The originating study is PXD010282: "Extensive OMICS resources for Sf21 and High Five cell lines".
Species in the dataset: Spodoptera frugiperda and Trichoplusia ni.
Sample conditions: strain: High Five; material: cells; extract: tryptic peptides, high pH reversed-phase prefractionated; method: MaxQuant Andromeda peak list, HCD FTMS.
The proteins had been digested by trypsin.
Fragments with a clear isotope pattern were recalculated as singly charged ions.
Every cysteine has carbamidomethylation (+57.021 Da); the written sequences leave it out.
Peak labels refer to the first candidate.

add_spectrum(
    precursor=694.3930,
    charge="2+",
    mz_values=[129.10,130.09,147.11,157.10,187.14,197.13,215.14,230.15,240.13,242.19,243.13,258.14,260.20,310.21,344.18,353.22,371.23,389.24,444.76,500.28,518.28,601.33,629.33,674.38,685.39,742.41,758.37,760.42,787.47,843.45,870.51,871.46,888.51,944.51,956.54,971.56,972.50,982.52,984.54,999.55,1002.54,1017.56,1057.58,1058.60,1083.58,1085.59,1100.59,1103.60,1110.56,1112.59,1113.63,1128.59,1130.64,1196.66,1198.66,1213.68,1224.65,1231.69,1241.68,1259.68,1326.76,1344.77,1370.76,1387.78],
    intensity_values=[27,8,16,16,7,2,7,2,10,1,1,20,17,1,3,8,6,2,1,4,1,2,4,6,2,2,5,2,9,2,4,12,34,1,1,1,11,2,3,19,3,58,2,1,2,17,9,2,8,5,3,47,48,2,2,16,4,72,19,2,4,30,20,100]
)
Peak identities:
- y1 +K, 147.11
- y2 +I, 260.20
- y3 +E, 389.24
- y4 +E, 518.28
- y5 +R, 674.38
- y6 +L, 787.47
- y7 +T, 888.51
- y7^2, 444.76
- y8 +E, 1017.56
- y9 +L, 1130.64
- y10 +T, 1231.69
- b1 +(+43.01)-I, 157.10
- b2 +T, 258.14
- b3 +L, 371.23
- b4 +E, 500.28
- b7 +TLR, 870.51
- b8 +E, 999.55
- b9 +E, 1128.59
- b10 +I, 1241.68
- y1-NH3, 130.09
- y2-H2O, 242.19
- y9-NH3, 1113.63
- y10-H2O, 1213.68
- b2-H2O, 240.13
- b3-H2O, 353.22
- b8-NH3, 982.52
- b10-NH3, 1224.65
- a1, 129.10
- a2, 230.15
- a8, 971.56
- a9, 1100.59
- p-H2O^2, 685.39
- p, 1387.78
- int(TL-CO), 187.14
- int(TL-H2O), 197.13
- int(TL), 215.14
- int(LE), 243.13
- int(TLE), 344.18
Ranked matches:
* (+43.01)-ITLETLREEIK (0.85)
Modifications: carbamylation on the N-terminus
Elemental formula: C60H106N16O21
Calculated mass: 1386.7718 Da
Bond coverage: 10 of 10
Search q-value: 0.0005
Source protein: S-adenosylmethionine synthase (LOC113500928, A0A7E5WAK9)
Position in protein: 221-231